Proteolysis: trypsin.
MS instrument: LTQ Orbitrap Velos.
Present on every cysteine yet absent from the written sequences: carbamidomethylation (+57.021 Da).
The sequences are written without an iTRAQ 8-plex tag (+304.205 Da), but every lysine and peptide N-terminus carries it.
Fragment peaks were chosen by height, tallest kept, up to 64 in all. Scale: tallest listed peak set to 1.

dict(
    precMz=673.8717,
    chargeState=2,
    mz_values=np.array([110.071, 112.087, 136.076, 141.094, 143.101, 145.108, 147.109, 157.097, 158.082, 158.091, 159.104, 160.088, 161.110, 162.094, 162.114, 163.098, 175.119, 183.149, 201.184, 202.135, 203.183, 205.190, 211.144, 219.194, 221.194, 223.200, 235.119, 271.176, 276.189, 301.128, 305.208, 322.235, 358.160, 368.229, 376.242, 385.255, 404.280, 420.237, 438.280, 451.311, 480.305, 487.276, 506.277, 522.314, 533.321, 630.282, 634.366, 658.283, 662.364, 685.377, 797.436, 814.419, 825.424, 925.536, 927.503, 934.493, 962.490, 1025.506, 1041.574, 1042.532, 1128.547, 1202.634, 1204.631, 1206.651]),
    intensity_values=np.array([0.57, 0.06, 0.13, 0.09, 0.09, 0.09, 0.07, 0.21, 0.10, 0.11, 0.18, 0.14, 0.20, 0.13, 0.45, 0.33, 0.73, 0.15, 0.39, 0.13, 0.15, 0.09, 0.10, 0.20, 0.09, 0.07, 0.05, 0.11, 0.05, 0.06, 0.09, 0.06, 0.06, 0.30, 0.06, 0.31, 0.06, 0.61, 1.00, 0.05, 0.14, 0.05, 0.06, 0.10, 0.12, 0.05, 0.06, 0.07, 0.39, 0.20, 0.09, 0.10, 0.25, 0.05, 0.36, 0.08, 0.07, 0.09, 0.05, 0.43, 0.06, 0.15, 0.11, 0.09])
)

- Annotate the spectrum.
  imm H 110.071; imm R-NH3 112.087; imm Y 136.076; y1-NH3 158.091; y1 175.119; internal-PL-CO 183.149; internal-PL 211.144; internal-HP 235.119; y2-NH3 271.176; internal-YH 301.128; y3-NH3 368.229; y3 385.255; b1 420.237; y4 522.314; b2 533.321; a3 634.366; b3 662.364; y5 685.377; a4 797.436; y6 814.419; b4 825.424; y7 927.503; a5 934.493; b5 962.490

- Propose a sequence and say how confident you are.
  {"DLEYHPLR": 0.99}

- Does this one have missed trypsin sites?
  No missed cleavages.